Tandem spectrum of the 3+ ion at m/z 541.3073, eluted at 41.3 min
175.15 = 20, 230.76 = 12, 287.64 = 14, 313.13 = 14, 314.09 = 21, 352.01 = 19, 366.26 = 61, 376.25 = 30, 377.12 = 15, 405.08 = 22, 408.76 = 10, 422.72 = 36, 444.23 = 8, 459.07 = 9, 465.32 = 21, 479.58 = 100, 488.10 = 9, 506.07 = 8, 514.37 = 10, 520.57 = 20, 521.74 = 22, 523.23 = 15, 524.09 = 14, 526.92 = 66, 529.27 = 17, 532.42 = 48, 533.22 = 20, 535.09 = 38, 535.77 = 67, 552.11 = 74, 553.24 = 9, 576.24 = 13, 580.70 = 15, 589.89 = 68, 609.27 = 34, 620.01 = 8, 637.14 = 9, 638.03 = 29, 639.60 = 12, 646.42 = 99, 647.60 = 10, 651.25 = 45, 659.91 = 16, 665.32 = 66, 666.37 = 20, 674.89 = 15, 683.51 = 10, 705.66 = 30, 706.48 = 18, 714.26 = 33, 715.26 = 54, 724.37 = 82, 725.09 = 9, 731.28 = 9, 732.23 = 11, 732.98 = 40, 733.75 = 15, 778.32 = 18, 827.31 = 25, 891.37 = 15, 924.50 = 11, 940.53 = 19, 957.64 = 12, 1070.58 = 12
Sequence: (+229.16)-RESELLLFTER, 99%
Molecular formula: C69[13C]4H121N18[15N]O22; Precursor mass error: -2.3 ppm; Bonds covered: 7 of 10; Species: Homo sapiens; Measured neutral mass: 1620.900 Da; Order taken from the database: R1-E4
Annotation:
175.15 = 20 "y1", 230.76 = 12 "unknown", 287.64 = 14 "unknown", 313.13 = 14 "unknown", 314.09 = 21 "unknown", 352.01 = 19 "unknown", 366.26 = 61 "b4^2", 376.25 = 30 "unknown", 377.12 = 15 "unknown", 405.08 = 22 "y3", 408.76 = 10 "unknown", 422.72 = 36 "b5^2", 444.23 = 8 "unknown", 459.07 = 9 "unknown", 465.32 = 21 "unknown", 479.58 = 100 "b6^2", 488.10 = 9 "unknown", 506.07 = 8 "unknown", 514.37 = 10 "unknown", 520.57 = 20 "unknown", 521.74 = 22 "unknown", 523.23 = 15 "unknown", 524.09 = 14 "unknown", 526.92 = 66 "b7-18^2", 529.27 = 17 "unknown", 532.42 = 48 "unknown", 533.22 = 20 "unknown", 535.09 = 38 "unknown", 535.77 = 67 "b7^2", 552.11 = 74 "y4", 553.24 = 9 "y4 13C", 576.24 = 13 "unknown", 580.70 = 15 "unknown", 589.89 = 68 "unknown", 609.27 = 34 "b8^2", 620.01 = 8 "unknown", 637.14 = 9 "unknown", 638.03 = 29 "unknown", 639.60 = 12 "unknown", 646.42 = 99 "unknown", 647.60 = 10 "unknown", 651.25 = 45 "unknown", 659.91 = 16 "b9^2", 665.32 = 66 "y5", 666.37 = 20 "y5 13C", 674.89 = 15 "unknown", 683.51 = 10 "unknown", 705.66 = 30 "unknown", 706.48 = 18 "unknown", 714.26 = 33 "unknown", 715.26 = 54 "unknown", 724.37 = 82 "b10^2", 725.09 = 9 "unknown", 731.28 = 9 "b4", 732.23 = 11 "unknown", 732.98 = 40 "unknown", 733.75 = 15 "unknown", 778.32 = 18 "y6", 827.31 = 25 "unknown", 891.37 = 15 "y7", 924.50 = 11 "unknown", 940.53 = 19 "unknown", 957.64 = 12 "b6", 1070.58 = 12 "b7"

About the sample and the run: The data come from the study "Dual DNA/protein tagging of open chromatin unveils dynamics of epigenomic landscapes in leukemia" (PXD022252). Biological source: Homo sapiens. Sample conditions: material: nuclear lysate; extract: streptavidin enrichment of biotin-tagged chromatin proteins. Enzyme used for proteolysis: trypsin. MS2 spectra: CID, acquired on LTQ Orbitrap. MS2 resolution: low (0.5 m/z tolerance).